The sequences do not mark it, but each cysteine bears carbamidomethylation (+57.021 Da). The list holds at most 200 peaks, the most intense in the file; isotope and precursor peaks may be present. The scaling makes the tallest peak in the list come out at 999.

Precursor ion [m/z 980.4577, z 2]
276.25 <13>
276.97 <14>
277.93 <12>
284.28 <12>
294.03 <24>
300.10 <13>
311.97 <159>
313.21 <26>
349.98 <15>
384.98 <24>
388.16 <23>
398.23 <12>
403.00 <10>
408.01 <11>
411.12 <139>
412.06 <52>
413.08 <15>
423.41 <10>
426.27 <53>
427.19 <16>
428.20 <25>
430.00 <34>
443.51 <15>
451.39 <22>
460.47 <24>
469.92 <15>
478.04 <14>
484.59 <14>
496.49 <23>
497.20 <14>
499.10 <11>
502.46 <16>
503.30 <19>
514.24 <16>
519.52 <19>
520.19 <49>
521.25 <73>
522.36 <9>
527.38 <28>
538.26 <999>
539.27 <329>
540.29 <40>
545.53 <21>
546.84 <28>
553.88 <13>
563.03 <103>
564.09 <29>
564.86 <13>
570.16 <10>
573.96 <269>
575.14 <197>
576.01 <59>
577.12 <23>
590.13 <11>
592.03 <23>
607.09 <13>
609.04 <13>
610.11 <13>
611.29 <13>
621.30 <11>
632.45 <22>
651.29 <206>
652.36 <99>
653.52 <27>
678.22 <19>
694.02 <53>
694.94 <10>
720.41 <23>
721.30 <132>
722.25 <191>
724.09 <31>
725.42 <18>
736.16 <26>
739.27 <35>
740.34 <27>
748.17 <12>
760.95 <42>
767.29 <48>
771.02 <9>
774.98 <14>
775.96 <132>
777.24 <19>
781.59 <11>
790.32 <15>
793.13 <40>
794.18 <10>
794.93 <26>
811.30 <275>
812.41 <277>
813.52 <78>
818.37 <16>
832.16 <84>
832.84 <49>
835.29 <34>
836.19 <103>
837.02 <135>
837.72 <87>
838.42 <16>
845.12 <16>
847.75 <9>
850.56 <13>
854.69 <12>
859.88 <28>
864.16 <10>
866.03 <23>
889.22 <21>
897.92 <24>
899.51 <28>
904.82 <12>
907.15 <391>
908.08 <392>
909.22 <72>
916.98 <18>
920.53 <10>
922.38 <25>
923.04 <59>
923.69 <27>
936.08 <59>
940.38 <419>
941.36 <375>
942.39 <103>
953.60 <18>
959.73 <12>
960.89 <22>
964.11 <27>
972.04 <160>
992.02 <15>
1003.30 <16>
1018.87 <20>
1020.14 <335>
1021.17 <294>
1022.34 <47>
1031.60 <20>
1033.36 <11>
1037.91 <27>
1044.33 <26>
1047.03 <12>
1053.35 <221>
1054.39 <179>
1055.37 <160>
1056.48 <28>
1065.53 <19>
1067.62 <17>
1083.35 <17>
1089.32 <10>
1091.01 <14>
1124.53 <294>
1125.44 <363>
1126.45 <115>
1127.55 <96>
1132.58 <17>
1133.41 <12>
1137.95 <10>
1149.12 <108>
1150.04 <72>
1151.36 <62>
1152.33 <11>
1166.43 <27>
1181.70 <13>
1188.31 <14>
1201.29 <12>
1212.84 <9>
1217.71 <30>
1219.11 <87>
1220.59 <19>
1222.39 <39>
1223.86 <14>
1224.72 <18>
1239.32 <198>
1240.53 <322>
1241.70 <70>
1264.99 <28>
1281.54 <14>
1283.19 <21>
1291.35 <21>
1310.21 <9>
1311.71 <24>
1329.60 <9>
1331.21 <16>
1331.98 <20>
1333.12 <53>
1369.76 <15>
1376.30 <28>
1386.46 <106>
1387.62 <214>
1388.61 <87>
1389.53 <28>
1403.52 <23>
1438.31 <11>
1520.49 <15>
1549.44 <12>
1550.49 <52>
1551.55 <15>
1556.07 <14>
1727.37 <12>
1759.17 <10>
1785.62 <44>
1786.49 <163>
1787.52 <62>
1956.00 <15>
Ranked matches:
#1 (-17.03)-QWLYFDALECLPEHR (confidence 99%)
PTMs: cyclisation to pyroglutamate on the N-terminus
Chemical formula: C91H126N22O25S
Calculated monoisotopic mass: 1958.8985 Da
Intensity explained: 41%
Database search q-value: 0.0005
Organism: Mus musculus
Residues whose order the peaks leave open: Q1-W2, P12-E13
Peak labels:
* 311.97 = y2
* 538.26 = y4
* 651.29 = y5
* 811.30 = y6
* 940.38 = y7
* 1053.35 = y8
* 1124.53 = y9
* 563.03 = y9(2+)
* 1239.32 = y10
* 1386.46 = y11
* 832.16 = y13(2+)
* 411.12 = b3
* 573.96 = b4
* 721.30 = b5
* 836.19 = b6
* 907.15 = b7
* 1020.14 = b8
* 1785.62 = b14
* 294.03 = y2-H2O
* 520.19 = y4-H2O
* 922.38 = y7-H2O
* 1222.39 = y10-NH3
* 889.22 = b7-H2O
* 1291.35 = b10-H2O
* 412.06 = b3 M+1
* 539.27 = y4 M+1
* 652.36 = y5 M+1
* 1054.39 = y8 M+1

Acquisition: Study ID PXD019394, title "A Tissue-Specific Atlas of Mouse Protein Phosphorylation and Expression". The sample originates from Mus musculus. Recorded for this sample: run type: fraction series; material: testis; extract: phosphopeptides, SCX-IMAC enrichment; fraction: 10. For digestion, trypsin was used. The spectra come from LTQ Orbitrap, and fragmentation was by CID. Fragment m/z values are accurate only to about 0.5.